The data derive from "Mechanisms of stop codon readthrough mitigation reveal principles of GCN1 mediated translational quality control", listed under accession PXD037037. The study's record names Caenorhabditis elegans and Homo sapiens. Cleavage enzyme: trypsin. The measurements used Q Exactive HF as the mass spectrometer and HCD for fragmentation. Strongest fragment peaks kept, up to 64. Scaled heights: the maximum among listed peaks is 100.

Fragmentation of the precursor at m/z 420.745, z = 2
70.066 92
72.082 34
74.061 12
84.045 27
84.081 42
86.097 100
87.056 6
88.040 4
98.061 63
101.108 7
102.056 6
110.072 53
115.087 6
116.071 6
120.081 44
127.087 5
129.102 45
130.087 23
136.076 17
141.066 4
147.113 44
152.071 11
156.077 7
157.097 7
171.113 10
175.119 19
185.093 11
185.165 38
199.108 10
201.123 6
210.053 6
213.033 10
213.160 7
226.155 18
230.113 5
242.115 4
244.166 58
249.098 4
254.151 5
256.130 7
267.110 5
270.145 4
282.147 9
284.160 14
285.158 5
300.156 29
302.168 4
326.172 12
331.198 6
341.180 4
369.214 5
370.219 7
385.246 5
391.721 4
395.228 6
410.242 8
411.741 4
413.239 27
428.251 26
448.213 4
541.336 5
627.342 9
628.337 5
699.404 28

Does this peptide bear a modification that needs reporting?
No, nothing to report.

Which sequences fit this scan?
ITPTPSPK
Assignment confidence: probable

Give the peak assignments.
y1 +K 147.113
y2 +P 244.166
y3 +S 331.198
y4 +P 428.251
b4 413.239
y1-H2O 129.102
y1-NH3 130.087
y2-H2O 226.155
y4-H2O 410.242
b4-H2O 395.228
a4 385.246
p-H2O++ 411.741
internal PSP 282.147
internal TPT 300.156
immonium P 70.066
immonium T 74.061
immonium K-NH3 84.081
immonium L/I 86.097
immonium K 101.108

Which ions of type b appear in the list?
b4.

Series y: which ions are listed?
y1, y2, y3 and y4.

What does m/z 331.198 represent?
The signal at m/z 331.198 corresponds to y3, namely the last 3 residues (SPK), charge 1+.